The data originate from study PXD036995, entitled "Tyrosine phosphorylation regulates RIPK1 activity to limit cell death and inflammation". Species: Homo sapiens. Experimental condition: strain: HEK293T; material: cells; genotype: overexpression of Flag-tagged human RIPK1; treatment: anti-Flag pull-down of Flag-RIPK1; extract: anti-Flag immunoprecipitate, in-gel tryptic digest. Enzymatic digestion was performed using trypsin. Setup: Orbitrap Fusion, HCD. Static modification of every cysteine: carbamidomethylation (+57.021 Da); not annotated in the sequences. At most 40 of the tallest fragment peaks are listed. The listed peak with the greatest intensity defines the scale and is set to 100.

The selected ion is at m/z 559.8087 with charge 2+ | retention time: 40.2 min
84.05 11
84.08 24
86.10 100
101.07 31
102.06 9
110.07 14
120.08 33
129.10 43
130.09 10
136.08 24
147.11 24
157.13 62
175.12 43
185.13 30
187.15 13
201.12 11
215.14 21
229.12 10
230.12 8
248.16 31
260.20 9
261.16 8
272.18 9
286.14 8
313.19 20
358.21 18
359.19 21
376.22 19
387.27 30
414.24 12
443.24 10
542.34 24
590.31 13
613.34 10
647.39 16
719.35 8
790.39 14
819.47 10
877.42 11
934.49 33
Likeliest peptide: ALDSSNLSLAK
Confidence: 0.80
Precursor neutral mass: 1117.603 Da
Labelled peaks: imm L/I (86.10), a2 (157.13), y1-H2O (129.10), y9 (934.49), b2 (185.13), y1 (147.11), imm K-NH3 (84.08), y2-NH3 (201.12), y8 (819.47), y1-NH3 (130.09)
Likely co-fragmented peptide: ELSAEFGPGGR, 2+, precursor 560.28. Ions: y1 (175.12), y5 (443.24), y6 (590.31), y7 (719.35), y8 (790.39), y9 (877.42)